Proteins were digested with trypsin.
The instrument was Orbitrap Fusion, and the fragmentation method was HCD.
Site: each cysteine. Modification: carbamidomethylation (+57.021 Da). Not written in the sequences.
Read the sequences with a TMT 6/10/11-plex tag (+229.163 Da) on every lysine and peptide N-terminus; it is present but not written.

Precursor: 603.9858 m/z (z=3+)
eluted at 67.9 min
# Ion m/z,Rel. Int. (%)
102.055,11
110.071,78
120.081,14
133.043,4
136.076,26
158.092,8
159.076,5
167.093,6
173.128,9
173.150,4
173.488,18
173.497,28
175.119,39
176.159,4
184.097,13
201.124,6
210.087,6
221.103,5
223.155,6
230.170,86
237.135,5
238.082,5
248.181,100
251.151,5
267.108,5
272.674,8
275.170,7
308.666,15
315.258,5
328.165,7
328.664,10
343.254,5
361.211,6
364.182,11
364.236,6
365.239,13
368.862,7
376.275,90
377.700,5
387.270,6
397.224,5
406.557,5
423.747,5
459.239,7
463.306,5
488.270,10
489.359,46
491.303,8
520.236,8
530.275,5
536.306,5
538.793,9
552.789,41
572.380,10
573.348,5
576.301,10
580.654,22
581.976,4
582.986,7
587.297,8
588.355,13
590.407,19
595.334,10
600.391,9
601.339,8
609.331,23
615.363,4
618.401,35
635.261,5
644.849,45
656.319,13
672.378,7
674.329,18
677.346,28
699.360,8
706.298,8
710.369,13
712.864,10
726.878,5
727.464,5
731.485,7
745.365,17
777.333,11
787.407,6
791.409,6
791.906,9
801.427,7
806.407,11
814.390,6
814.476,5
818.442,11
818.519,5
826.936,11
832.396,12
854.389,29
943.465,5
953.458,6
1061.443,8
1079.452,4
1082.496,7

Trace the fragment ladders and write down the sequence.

Precursor m/z = 603.9858, charge = 3+, neutral mass = 1808.936 Da.

y ions: C-terminus first, starting mass water plus a proton (19.018):
y1 376.275: +357.257 = K(+229.16)
y2 489.359: +113.084 = L/I
y3 618.401: +129.042 = E
y4 731.485: +113.084 = L/I
y5 818.519: +87.034 = S
Gap from the last y ion to MH+: 991.42 = a gap that this step does not resolve

Beginning at a proton (1.007), read the b ions from the N-terminus:
b2 459.239: +458.232 = possibly D + N, after taking off the terminal +229.16 (order not shown)
b3 530.275: +71.036 = A
b4 587.297: +57.022 = G
b5 674.329: +87.032 = S
b6 745.365: +71.036 = A
b7 832.396: +87.031 = S
b9 1079.452: +247.056 = possibly C(+57.02) + S (order not shown)

Joining the ladders at b 832.396 and y 818.519: 160.04 = C(+57.02)

What the steps support is {458.232}AGSASCSLELK; they leave the rest open. Each L may be isoleucine.

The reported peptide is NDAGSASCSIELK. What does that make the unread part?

458.232 Da is (tmt)-ND, whose residues add up to 458.233.
Its calculated mass is 1808.934 Da, and the precursor gives 1808.936.

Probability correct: 0.99
What each peak is: y1 = 376.275 | tag ion = 230.170 | y2 = 489.359 | y3 = 618.401 | b5 = 674.329 | b6 = 745.365 | b5-H2O = 656.319 | b7 = 832.396 | immonium E = 102.055 | y3-H2O = 600.391 | b9-H2O = 1061.443 | b4 = 587.297 | b2 = 459.239 | y4 = 731.485 | b7-H2O = 814.390 | b3 = 530.275 | y5 = 818.519 | immonium C(cam) = 133.043 | b9 = 1079.452